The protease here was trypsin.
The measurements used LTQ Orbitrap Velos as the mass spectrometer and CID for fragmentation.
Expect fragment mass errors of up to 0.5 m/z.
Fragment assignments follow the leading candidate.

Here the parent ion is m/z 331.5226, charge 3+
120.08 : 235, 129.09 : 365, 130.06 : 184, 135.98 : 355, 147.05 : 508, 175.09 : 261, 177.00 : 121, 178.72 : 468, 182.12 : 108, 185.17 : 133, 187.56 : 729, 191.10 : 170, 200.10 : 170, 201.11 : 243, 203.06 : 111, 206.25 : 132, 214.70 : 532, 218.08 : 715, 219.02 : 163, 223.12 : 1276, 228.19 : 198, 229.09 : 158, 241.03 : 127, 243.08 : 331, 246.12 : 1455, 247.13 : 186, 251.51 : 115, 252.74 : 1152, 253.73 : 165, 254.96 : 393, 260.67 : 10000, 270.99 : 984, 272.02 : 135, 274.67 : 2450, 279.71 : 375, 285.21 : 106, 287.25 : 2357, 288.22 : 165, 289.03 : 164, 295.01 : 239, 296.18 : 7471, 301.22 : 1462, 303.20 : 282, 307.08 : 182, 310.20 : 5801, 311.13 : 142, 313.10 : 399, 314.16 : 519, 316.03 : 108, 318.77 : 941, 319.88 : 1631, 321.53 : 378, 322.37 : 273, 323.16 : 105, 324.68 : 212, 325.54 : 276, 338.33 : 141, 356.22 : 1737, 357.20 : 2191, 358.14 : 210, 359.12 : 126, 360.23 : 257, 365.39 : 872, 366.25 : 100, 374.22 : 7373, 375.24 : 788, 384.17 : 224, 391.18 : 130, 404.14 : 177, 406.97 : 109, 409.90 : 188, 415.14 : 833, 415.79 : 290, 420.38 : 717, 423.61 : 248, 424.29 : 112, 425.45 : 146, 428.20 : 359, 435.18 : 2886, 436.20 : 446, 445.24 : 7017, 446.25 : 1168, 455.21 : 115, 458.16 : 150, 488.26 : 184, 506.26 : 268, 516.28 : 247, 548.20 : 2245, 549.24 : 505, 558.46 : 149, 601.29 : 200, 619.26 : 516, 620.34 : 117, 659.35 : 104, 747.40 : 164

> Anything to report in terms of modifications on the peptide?
Nope.

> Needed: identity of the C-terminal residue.
Lysine (K).

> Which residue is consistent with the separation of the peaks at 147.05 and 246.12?
The interval measures 99.07 and matches valine (V), residue mass 99.07.

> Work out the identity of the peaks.
129.09 [y1-H2O], 147.05 [y1], 218.08 [b3 2+], 223.12 [y4 2+], 246.12 [y2], 274.67 [b4 2+], 279.71 [y5 2+], 301.22 [b5-H2O 2+], 310.20 [b5 2+], 356.22 [y3-H2O], 357.20 [y3-NH3], 358.14 [y3-NH3 isotope], 365.39 [b6-H2O 2+], 374.22 [y3], 375.24 [y3 isotope], 435.18 [b3], 436.20 [b3 isotope], 445.24 [y4], 446.25 [y4 isotope], 548.20 [b4], 549.24 [b4 isotope], 601.29 [b5-H2O], 619.26 [b5], 620.34 [b5 isotope]

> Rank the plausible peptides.
YRDLAQVK
Match confidence: 99%
Runners-up: n/a

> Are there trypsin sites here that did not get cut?
1 in total, after R2.